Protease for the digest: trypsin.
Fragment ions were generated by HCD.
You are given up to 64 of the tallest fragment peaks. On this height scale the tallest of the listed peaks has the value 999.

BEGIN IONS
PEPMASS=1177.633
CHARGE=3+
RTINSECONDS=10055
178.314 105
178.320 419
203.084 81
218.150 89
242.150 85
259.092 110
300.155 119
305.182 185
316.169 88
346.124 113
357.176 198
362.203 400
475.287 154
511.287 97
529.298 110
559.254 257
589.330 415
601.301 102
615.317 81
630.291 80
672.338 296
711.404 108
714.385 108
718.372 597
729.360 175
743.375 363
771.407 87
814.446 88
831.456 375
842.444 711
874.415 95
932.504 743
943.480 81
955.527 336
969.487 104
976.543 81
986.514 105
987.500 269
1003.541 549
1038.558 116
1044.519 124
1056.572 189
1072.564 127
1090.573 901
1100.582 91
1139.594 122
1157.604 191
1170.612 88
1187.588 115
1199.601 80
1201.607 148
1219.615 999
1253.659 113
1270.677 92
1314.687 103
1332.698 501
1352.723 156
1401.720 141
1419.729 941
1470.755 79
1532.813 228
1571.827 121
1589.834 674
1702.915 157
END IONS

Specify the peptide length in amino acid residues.
Length: 35 residues.

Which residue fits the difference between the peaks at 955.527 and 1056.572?
The observed gap, 101.045, agrees with the residue mass of threonine (T), 101.048.

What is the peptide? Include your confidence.
AMLQDIAVLTGGTVISEEIGLSLESATLENLGSAK (90%)

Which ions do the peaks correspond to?
203.084 -> b2 | 218.150 -> y2 | 242.150 -> LQ internal | 259.092 -> EE internal | 300.155 -> DIA internal | 305.182 -> y3 | 316.169 -> b3 | 346.124 -> SEE internal | 357.176 -> LQD internal | 362.203 -> y4 | 475.287 -> y5 | 559.254 -> b5 | 589.330 -> y6 | 601.301 -> y12-H2O²⁺ | 672.338 -> b6 | 718.372 -> y7 | 743.375 -> b7 | 814.446 -> a8 | 831.456 -> y8 | 842.444 -> b8 | 932.504 -> y9 | 955.527 -> b9 | 986.514 -> y10-NH3 | 1003.541 -> y10 | 1038.558 -> b10-H2O | 1056.572 -> b10 | 1072.564 -> y11-H2O | 1090.573 -> y11 | 1170.612 -> b12 | 1201.607 -> y12-H2O | 1219.615 -> y12 | 1253.659 -> b13-H2O | 1314.687 -> y13-H2O | 1332.698 -> y13 | 1352.723 -> b14-H2O | 1401.720 -> y14-H2O | 1419.729 -> y14 | 1532.813 -> y15 | 1571.827 -> y16-H2O | 1589.834 -> y16 | 1702.915 -> y17

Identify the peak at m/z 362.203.
m/z 362.203 corresponds to y4, i.e. the last 4 residues (GSAK), charge 1+.

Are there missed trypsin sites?
Missed sites: 0.

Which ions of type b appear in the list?
b2, b3, b5, b6, b7, b8, b9, b10 and b12.